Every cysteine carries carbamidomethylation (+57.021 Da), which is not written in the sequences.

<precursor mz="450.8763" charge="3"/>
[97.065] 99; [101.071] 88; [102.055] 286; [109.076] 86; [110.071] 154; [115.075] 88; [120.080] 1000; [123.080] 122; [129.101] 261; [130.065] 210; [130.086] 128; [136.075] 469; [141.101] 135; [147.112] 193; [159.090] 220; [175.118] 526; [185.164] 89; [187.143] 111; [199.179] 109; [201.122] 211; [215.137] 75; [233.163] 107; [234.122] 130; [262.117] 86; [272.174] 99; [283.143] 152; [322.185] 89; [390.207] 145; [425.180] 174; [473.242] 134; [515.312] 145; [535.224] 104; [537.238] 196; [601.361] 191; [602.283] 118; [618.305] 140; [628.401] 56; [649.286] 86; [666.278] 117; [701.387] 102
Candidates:
1. NFYFLEM[Oxidation]NTR (confidence 99%)
Formula: C61H87N15O18S | Monoisotopic mass: 1349.6074 Da | Error: -0.3 ppm | Protein: Propionyl-CoA carboxylase alpha chain, mitochondrial (Pcca, Q91ZA3) | Precursor neutral mass: 1349.607 Da
Fragment annotation:
[97.065] 99 "?"; [101.071] 88 "?"; [102.055] 286 "Imm-E"; [109.076] 86 "?"; [110.071] 154 "?"; [115.075] 88 "?"; [120.080] 1000 "Imm-F"; [123.080] 122 "?"; [129.101] 261 "?"; [130.065] 210 "?"; [130.086] 128 "?"; [136.075] 469 "Imm-Y"; [141.101] 135 "?"; [147.112] 193 "?"; [159.090] 220 "?"; [175.118] 526 "y1"; [185.164] 89 "?"; [187.143] 111 "?"; [199.179] 109 "?"; [201.122] 211 "?"; [215.137] 75 "?"; [233.163] 107 "?"; [234.122] 130 "a2"; [262.117] 86 "b2"; [272.174] 99 "?"; [283.143] 152 "?"; [322.185] 89 "?"; [390.207] 145 "y3"; [425.180] 174 "b3"; [473.242] 134 "y4-64"; [515.312] 145 "?"; [535.224] 104 "?"; [537.238] 196 "y4"; [601.361] 191 "?"; [602.283] 118 "y5-64"; [618.305] 140 "?"; [628.401] 56 "?"; [649.286] 86 "?"; [666.278] 117 "y5"; [701.387] 102 "?"

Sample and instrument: Biological source: Mus musculus. Conditions of this sample: treatment: proximity labeling with Lamp1 bait. Proteins were cut into peptides with trypsin. Instrument = Q Exactive; fragmentation = HCD.